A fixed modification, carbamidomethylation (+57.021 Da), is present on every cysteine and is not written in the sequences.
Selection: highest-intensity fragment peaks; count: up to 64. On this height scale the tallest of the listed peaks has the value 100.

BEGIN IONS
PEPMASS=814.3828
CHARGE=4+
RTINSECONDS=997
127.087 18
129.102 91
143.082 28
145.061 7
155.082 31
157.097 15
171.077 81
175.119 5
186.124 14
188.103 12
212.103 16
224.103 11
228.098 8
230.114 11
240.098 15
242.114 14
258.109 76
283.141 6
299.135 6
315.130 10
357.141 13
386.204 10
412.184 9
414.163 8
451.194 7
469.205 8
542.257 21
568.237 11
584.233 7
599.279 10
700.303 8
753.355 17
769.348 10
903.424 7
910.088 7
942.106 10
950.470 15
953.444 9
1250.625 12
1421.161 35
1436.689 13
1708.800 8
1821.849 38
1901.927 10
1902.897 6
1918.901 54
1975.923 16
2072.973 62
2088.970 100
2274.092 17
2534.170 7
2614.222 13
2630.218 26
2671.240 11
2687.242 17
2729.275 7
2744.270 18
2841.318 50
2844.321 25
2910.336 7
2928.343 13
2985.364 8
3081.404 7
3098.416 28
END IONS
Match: GVP[+15.9949]GSPGGPGSDGKP[+15.9949]GPP[+15.9949]GSQGESGRP[+15.9949]GPP[+15.9949]GPSGPR
Confidence in the match: 0.40
Lower-ranked matches: GVP[+15.9949]GSPGGP[+15.9949]GSDGKP[+15.9949]GPPGSQGESGRP[+15.9949]GPPGPSGP[+15.9949]R (prob. 0.10); GVP[+15.9949]GSP[+15.9949]GGPGSDGKP[+15.9949]GPPGSQGESGRP[+15.9949]GPPGPSGP[+15.9949]R (prob. 0.05)
Positional isomers that this scan does not fully resolve.
Observed mass: 3253.502 Da
Ions assigned, taking the likeliest candidate: y22 at 2088.970; a2 at 129.102; internal-P[+15.9949]G at 171.077; internal-P[+15.9949]GS at 258.109; y20 at 1918.901; y31 at 2841.318; y19 at 1821.849; y31 2+ at 1421.161; internal-PG at 155.082; y34 at 3098.416; internal-P[+15.9949]G-CO at 143.082; y28 at 2630.218; internal-PGSDGK at 542.257; internal-PG-CO at 127.087; y30 at 2744.270; y29 at 2687.242; y24 at 2274.092; y21 at 1975.923; internal-PGG at 212.103; y10 at 950.470; b2 at 157.097; internal-P[+15.9949]GS-H2O at 240.098; internal-GK at 186.124; internal-GSP at 242.114; y32 at 2928.343; internal-PGSD at 357.141; y15 at 1436.689; y13 at 1250.625; internal-GSP-H2O at 224.103; internal-QGE at 315.130; internal-P[+15.9949]GSPG at 412.184; y18 at 1708.800; y33 at 2985.364; internal-PGSDG at 414.163; internal-P[+15.9949]GSPGG at 469.205; y34-NH3 at 3081.404; y32-H2O at 2910.336; internal-GS at 145.061; internal-GSPG at 299.135; y1 at 175.119

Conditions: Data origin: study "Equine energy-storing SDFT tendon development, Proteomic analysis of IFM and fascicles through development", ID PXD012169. The sample material stems from Equus caballus. Sample details: material: superficial digital flexor tendon fascicles; time: 1-2 years. Proteolysis was carried out with trypsin. Which instrument? Q Exactive.